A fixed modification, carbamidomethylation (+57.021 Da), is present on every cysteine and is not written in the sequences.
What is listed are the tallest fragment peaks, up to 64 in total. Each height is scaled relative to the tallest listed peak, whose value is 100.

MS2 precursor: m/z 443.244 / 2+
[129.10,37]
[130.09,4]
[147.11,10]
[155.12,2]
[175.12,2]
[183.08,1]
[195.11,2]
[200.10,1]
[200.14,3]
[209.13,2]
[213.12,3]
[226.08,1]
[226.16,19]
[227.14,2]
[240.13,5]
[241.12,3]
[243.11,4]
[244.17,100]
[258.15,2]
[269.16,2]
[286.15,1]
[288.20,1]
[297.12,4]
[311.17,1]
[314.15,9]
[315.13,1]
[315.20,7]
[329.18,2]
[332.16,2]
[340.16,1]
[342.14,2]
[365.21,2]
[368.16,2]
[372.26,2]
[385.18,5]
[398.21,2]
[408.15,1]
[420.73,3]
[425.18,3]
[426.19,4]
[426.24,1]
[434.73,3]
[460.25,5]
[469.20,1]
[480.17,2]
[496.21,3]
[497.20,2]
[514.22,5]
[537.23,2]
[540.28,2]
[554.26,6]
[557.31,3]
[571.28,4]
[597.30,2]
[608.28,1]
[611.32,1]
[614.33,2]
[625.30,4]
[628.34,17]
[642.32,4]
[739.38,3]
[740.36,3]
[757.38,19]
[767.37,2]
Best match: KEANQAPK (99%)
Modified residues: none
Monoisotopic mass: 884.4716 Da
Share of listed intensity explained: 81%
Cleavages seen: 6 of 7
Protein: Leucine-rich repeat-containing protein 59 (LRRC59, Q96AG4)
Species: Homo sapiens
Neutral mass: 884.473 Da
Identified fragments:
mz,ion
129.10,y1-H2O
130.09,y1-NH3
147.11,y1
200.10,internal-QA
226.16,y2-H2O
227.14,y2-NH3
240.13,b2-H2O
241.12,b2-NH3
243.11,internal-NQ
244.17,y2
258.15,b2
286.15,b5^2+
297.12,internal-EAN-H2O
311.17,b3-H2O
314.15,internal-ANQ
315.13,internal-EAN
315.20,y3
329.18,b3
385.18,internal-ANQA
434.73,parent-NH3^2+
540.28,y5-NH3
554.26,b5-NH3
557.31,y5
571.28,b5
611.32,y6-NH3
614.33,a6
625.30,b6-NH3
628.34,y6
642.32,b6
739.38,b7
740.36,y7-NH3
757.38,y7

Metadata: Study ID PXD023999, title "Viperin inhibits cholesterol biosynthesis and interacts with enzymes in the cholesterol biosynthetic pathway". The sample under study is from Homo sapiens. Sample conditions: strain: HEK293T; material: cells; genotype: 3x-FLAG-viperin overexpression; treatment: anti-FLAG pull-down; extract: anti-FLAG immunoprecipitation. The peptides come from proteins digested with trypsin. Fragmentation was carried out by HCD, with Orbitrap Fusion as the instrument.